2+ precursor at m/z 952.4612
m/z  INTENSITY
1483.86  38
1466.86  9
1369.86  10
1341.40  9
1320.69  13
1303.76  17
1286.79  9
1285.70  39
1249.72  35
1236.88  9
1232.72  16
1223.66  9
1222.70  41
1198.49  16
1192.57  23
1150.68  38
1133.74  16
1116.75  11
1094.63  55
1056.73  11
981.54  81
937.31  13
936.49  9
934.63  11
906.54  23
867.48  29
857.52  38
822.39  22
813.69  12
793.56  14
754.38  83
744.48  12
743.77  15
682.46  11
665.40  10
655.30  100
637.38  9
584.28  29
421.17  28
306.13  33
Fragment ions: 306.13 y2 +MR | 584.28 y4 +YD | 655.30 y5 +A | 754.38 y6 +V | 867.48 y7 +I | 981.54 y8 +N | 1094.63 y9 +L | 1222.70 y10 +Q | 1369.86 y11 +F | 1483.86 y12 +N | 822.39 y13++ +C(cam) | 682.46 b5 | 1150.68 b9 | 1249.72 b10 +V | 1320.69 b11 +A | 637.38 y5-H2O | 665.40 b5-NH3 | 906.54 b7-NH3 | 1232.72 b10-NH3 | 1303.76 b11-NH3 | 421.17 y3 or b3 | 1223.66 y10 13C
Best match: FLC(cam)NFQLNIVAYDMR [confident, 99%]
Elemental formula: C86H130N22O23S2 | Theoretical neutral mass: 1902.9121 Da | Precursor mass error: -2.2 ppm | Share of listed intensity explained: 73% | Cleavages seen: 11 of 14 | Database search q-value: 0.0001 | Protein: Small ribosomal subunit protein uS5 C-terminal domain-containing protein (Tb10.70.0530, Q38AX6) | Protein positions: 136-150 | Stretches of unproven order: F1-L2, Y12-D13, M14-R15

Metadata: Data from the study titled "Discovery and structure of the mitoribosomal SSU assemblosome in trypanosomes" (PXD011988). The sample was sourced from Trypanosoma brucei brucei TREU927. The sample: strain: TREU927; material: affinity-purified mitoribosomal small subunit assembly intermediate. Digestion was done with trypsin. Recorded on LTQ Orbitrap Elite. Fragment tolerance: 0.5 m/z.